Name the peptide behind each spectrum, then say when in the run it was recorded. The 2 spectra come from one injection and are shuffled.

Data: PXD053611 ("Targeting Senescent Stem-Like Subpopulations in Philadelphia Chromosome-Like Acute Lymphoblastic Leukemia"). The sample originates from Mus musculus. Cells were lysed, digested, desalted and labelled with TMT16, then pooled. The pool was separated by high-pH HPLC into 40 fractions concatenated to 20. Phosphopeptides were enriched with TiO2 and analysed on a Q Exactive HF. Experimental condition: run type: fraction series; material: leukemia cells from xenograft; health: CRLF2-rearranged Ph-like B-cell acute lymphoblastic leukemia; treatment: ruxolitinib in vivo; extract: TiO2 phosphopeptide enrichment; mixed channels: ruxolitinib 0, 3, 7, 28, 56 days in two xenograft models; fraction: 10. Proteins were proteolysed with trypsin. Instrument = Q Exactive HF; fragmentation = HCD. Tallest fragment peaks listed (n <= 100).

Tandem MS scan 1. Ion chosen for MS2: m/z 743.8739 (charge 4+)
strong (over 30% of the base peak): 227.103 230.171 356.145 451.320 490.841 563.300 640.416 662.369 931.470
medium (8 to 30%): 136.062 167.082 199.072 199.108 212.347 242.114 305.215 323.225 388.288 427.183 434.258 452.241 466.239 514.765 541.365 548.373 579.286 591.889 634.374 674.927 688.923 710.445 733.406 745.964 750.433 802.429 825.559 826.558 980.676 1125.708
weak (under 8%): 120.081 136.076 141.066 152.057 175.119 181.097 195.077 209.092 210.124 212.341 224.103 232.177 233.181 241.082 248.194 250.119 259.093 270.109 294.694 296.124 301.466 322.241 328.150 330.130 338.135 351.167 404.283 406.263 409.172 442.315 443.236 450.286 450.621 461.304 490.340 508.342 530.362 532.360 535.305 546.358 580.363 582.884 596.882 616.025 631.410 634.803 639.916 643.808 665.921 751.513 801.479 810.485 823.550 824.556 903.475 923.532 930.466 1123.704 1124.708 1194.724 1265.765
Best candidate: [+304.2071]-EEVAS[+79.9663]EPEEAAS[+79.9663]PTTPK[+304.2071]K[+304.2071] 95%
Ion assignments: [(451.320, "y1"), (442.315, "y2^2"), (980.676, "y3"), (490.841, "y3^2"), (541.365, "y4^2"), (591.889, "y5^2"), (640.416, "y6^2"), (434.258, "b1"), (563.300, "b2"), (662.369, "b3"), (733.406, "b4"), (532.360, "y4-H2O^2"), (582.884, "y5-H2O^2"), (631.410, "y6-H2O^2"), (674.927, "y7-H3PO4^2"), (710.445, "y8-H3PO4^2"), (750.433, "y8-H2O^2"), (745.964, "y9-H3PO4^2"), (810.485, "y10-H3PO4^2"), (923.532, "y12-H3PO4^2"), (802.429, "b5-H3PO4"), (931.470, "b6-H3PO4"), (406.263, "a1"), (535.305, "a2"), (634.374, "a3"), (181.097, "int. PT-H2O"), (199.108, "int. PT"), (209.092, "int. EP-H2O"), (227.103, "int. EP"), (241.082, "int. EE-H2O"), (259.093, "int. EE"), (330.130, "int. EEA"), (338.135, "int. EPE-H2O"), (356.145, "int. EPE"), (427.183, "int. PEEA"), (530.362, "int. PK[+304.2071]"), (305.215, "intact tag")]
tR = 51.2 min

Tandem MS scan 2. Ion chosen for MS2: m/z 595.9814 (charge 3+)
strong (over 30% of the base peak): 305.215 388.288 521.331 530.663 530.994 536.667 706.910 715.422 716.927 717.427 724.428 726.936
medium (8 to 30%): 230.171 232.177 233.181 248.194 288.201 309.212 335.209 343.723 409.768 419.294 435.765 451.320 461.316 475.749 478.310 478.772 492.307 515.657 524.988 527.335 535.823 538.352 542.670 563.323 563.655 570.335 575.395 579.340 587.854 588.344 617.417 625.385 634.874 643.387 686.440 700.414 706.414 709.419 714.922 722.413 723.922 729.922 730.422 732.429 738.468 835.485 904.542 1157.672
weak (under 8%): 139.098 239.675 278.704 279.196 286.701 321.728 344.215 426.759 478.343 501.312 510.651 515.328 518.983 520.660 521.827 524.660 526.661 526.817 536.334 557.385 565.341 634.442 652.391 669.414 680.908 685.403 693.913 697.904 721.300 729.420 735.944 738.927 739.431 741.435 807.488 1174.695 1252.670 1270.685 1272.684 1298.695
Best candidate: [+304.2071]-RRS[+79.9663]PS[+79.9663]LSSK[+304.2071] 95%
Ion assignments: [(451.320, "y1"), (538.352, "y2"), (625.385, "y3"), (738.468, "y4"), (461.316, "b1"), (617.417, "b2"), (309.212, "b2^2"), (807.488, "y5-H3PO4"), (904.542, "y6-H3PO4"), (686.440, "b3-H3PO4"), (343.723, "b3-H3PO4^2"), (475.749, "b5-H3PO4^2"), (563.323, "p-H3PO4^3"), (305.215, "intact tag"), (563.655, "p-H3PO4^3 iso1")]
tR = 21.8 min